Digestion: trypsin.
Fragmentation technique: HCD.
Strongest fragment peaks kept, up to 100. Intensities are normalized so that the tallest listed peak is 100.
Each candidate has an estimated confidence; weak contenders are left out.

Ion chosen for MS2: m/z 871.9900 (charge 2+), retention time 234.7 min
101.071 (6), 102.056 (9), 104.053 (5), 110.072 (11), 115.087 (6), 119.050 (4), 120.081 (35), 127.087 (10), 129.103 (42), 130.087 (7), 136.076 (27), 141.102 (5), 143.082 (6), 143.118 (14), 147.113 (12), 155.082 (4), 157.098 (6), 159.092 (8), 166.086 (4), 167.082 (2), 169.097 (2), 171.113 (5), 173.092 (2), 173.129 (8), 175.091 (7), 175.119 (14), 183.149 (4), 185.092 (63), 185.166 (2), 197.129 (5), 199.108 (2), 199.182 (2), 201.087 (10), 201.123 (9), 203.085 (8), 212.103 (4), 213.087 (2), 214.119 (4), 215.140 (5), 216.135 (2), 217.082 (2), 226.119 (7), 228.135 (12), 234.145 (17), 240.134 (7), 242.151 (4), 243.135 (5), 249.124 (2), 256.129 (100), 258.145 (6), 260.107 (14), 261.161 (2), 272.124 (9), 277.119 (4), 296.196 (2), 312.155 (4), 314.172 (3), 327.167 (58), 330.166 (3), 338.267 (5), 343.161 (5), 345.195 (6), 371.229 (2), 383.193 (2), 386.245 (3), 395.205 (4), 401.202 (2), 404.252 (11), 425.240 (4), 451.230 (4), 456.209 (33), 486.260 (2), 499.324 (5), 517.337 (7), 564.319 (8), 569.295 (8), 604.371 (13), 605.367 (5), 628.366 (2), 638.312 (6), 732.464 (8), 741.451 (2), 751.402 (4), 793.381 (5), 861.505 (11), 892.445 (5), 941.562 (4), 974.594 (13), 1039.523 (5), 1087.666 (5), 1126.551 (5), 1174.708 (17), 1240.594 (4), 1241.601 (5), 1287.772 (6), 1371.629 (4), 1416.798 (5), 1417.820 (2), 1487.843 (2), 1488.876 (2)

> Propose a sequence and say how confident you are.
[+42.0106]-AAAAELSLLEKSLGLSK (fairly confident, 90%)

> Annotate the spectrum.
y1 +K: 147.113
y2 +S: 234.145
y4 +GL: 404.252
y5 +L: 517.337
y6 +S: 604.371
y7 +K: 732.464
y8 +E: 861.505
y9 +L: 974.594
y10 +L: 1087.666
y11 +S: 1174.708
b2 +[+42.0106]-AA: 185.092
b3 +A: 256.129
b4 +A: 327.167
b5 +E: 456.209
b6 +L: 569.295
y1-H2O: 129.103
y1-NH3: 130.087
y2-H2O: 216.135
y4-H2O: 386.245
y5-H2O: 499.324
b2-H2O: 167.082
b7-H2O: 638.312
b8-H2O: 751.402
a2: 157.098
a3: 228.135
int. AA-CO: 115.087
int. AA: 143.082
int. LG-CO: 143.118
int. LG: 171.113
int. AE-CO: 173.092
int. LS-CO: 173.129
int. AE: 201.087
int. LS: 201.123
int. AAA: 214.119
int. EL-CO: 215.140
int. EK-H2O: 240.134
int. EL: 243.135
int. EK: 258.145
int. AAE: 272.124
int. ELS-H2O: 312.155
int. AEL: 314.172
int. ELS: 330.166
int. AAAE: 343.161
int. LEK: 371.229
int. AELS: 401.202
immonium E: 102.056

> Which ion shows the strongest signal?
The peak at m/z 256.129 is b3: the first 3 residues (AAA), charge 1+.

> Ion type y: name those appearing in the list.
y1, y2, y4, y5, y6, y7, y8, y9, y10 and y11.

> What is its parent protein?
Eukaryotic translation elongation factor 1 epsilon-1 (EEF1E1, O43324), residues 2 to 18.

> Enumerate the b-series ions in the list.
b2, b3, b4, b5 and b6.